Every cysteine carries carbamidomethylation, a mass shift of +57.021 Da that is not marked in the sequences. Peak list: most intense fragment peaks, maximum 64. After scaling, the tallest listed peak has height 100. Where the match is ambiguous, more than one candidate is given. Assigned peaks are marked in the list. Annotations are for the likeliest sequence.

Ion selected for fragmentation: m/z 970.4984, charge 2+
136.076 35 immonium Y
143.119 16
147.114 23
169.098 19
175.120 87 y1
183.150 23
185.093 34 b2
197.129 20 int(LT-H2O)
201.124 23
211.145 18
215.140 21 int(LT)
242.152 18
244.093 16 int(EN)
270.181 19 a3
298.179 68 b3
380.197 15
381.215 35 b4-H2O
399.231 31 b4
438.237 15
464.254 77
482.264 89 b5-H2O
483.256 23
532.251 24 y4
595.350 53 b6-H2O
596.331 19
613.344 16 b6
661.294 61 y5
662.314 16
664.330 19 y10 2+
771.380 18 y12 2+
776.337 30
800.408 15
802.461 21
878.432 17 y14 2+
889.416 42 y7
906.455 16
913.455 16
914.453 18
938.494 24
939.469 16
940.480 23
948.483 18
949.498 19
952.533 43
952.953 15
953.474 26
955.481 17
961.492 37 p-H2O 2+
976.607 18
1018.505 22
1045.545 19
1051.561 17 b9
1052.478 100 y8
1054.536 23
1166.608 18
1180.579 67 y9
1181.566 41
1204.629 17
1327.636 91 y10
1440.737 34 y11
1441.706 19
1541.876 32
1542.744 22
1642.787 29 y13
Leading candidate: [Acetyl]-AALTTLFKYIDENQDR
Estimated confidence: secure
Molecular formula: C86H134N22O29
Theoretical neutral mass: 1938.9687 Da
Error: +7.0 ppm
Share of listed intensity explained: 56%
Cleavages seen: 11 of 15
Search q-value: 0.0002
Source protein: Cytosolic non-specific dipeptidase (CNDP2, Q96KP4)
Protein positions: 2-17
Taxon: Homo sapiens
Observed mass: 1938.982 Da
Order not shown by the fragments: A1-A2, I10-D11, N13-D15

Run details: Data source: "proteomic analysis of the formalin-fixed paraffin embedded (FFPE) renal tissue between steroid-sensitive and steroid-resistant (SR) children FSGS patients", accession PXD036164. The analysed material came from Homo sapiens. Conditions of this sample: material: kidney biopsy, formalin-fixed paraffin-embedded; clinical group: focal segmental glomerulosclerosis (children). Proteolytic enzyme: trypsin. Note that the data were acquired on Q Exactive HF with HCD fragmentation.